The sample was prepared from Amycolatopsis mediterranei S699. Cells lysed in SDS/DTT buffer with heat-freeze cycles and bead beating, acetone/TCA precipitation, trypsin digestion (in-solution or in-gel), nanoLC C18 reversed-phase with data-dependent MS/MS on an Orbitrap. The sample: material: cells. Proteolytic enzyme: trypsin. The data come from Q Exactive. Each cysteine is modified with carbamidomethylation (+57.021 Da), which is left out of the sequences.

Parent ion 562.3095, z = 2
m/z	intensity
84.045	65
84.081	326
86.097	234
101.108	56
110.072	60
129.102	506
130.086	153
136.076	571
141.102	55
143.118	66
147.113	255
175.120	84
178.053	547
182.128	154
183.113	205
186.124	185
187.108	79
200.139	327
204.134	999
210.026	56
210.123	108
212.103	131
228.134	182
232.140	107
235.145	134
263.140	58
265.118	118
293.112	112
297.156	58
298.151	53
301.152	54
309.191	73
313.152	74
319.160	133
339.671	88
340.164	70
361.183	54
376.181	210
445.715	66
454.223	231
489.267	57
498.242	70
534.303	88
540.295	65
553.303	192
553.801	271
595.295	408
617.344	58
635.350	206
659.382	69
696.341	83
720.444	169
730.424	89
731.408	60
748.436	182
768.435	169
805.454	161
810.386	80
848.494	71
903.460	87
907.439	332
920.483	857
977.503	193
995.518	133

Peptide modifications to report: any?
No, nothing to report.

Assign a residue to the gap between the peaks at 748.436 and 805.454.
The step is 57.018; glycine (G) has residue mass 57.021 and matches it.

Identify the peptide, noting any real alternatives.
- RLTYTLGDGK: 99%

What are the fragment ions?
147.113 (y1) | 204.134 (y2) | 319.160 (y3) | 376.181 (y4) | 489.267 (y5) | 534.303 (b4) | 635.350 (b5) | 748.436 (b6) | 805.454 (b7) | 920.483 (b8) | 977.503 (b9) | 129.102 (y1-H2O) | 130.086 (y1-NH3) | 186.124 (y2-H2O) | 187.108 (y2-NH3) | 301.152 (y3-H2O) | 617.344 (b5-H2O) | 730.424 (b6-H2O) | 731.408 (b6-NH3) | 903.460 (b8-NH3) | 720.444 (a6) | 553.303 (parent-H2O^2) | 265.118 (int. TY) | 84.081 (immonium K-NH3) | 86.097 (immonium L/I) | 101.108 (immonium K) | 136.076 (immonium Y)